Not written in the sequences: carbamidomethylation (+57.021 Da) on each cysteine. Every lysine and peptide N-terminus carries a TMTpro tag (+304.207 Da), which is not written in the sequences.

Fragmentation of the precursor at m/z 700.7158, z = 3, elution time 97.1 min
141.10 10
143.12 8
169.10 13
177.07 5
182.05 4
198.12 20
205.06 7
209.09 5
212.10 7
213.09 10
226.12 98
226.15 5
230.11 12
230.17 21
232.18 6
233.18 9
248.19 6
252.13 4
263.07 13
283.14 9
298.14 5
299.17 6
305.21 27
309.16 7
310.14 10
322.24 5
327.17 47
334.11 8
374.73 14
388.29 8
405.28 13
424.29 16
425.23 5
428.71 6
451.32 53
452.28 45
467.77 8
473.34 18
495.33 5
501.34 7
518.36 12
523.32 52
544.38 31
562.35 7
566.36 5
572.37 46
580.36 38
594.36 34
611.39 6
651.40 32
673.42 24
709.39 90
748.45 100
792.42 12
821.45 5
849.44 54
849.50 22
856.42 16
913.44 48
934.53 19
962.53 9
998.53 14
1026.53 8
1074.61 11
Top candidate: FAADM(ox)GIPQTPAEK (confidence 99%)
Mods: oxidation on M5
Formula: C81[13C]14H152N18[15N]4O28S
Calculated mass: 2099.1218 Da
Intensity explained: 75%
Source protein: Isoaspartyl peptidase/L-asparaginase (Asrgl1, Q8VI04)
Residues: 148-161
Order not shown by the fragments: P8-Q9
Peak identities:
| m/z | ion |
|---|---|
| 141.10 | int PA-CO |
| 169.10 | int PA |
| 177.07 | int M(ox)G-CO |
| 198.12 | int PQ-CO |
| 205.06 | int M(ox)G |
| 212.10 | int QT-H2O |
| 226.12 | int PQ |
| 230.11 | int QT |
| 263.07 | int DM(ox) |
| 298.14 | int PAE |
| 305.21 | tag ion |
| 309.16 | int PQT-H2O |
| 327.17 | int PQT |
| 334.11 | int ADM(ox) |
| 374.73 | y4++ |
| 424.29 | a1 |
| 451.32 | y1 |
| 452.28 | b1 |
| 495.33 | a2 |
| 523.32 | b2 |
| 562.35 | y2-H2O |
| 566.36 | a3 |
| 580.36 | y2 |
| 594.36 | b3 |
| 651.40 | y3 |
| 709.39 | b4 |
| 748.45 | y4 |
| 792.42 | b5-CH4SO |
| 849.44 | b6-CH4SO |
| 849.50 | y5 |
| 856.42 | b5 |
| 913.44 | b6 |
| 962.53 | b7-CH4SO |
| 998.53 | a7 |
| 1026.53 | b7 |
| 1074.61 | y7 |

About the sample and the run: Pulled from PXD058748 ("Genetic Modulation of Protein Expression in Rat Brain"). Species: Rattus norvegicus. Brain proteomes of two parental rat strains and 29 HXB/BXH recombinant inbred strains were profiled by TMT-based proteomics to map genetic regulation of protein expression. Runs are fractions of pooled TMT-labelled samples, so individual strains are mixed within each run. Sample conditions: material: whole brain. Protease used: trypsin. Note that the data were acquired on Orbitrap Fusion with HCD fragmentation.